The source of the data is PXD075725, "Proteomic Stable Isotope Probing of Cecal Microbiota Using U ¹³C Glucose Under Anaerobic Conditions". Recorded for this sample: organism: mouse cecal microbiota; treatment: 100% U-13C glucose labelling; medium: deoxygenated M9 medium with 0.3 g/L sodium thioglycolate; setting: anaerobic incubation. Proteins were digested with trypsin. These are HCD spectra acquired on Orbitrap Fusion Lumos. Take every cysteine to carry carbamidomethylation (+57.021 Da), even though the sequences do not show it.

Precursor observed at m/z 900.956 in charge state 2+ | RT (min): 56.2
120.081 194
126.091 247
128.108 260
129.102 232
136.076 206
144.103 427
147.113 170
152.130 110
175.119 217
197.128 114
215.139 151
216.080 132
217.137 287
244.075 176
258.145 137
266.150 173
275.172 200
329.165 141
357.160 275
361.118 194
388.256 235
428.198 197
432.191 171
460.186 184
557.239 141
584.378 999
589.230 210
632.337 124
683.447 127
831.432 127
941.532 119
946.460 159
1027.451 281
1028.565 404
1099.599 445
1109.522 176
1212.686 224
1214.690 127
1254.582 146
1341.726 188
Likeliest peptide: GDMGVEIASEEVPVIQK
Assignment confidence: almost certain, 99%
Elemental formula: C77H129N19O28S
Bonds covered: 11 of 16
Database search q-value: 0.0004
Order not fixed by the main ion series: G1-G4, P13-V14
Peaks accounted for:
129.102  y1-H2O
147.113  y1
197.128  internal-VP
258.145  y2-NH3
275.172  y2
361.118  b4
388.256  y3
432.191  a5
460.186  b5
584.378  y5
589.230  b6
683.447  y6
941.532  y8
1028.565  y9
1099.599  y10
1212.686  y11
1341.726  y12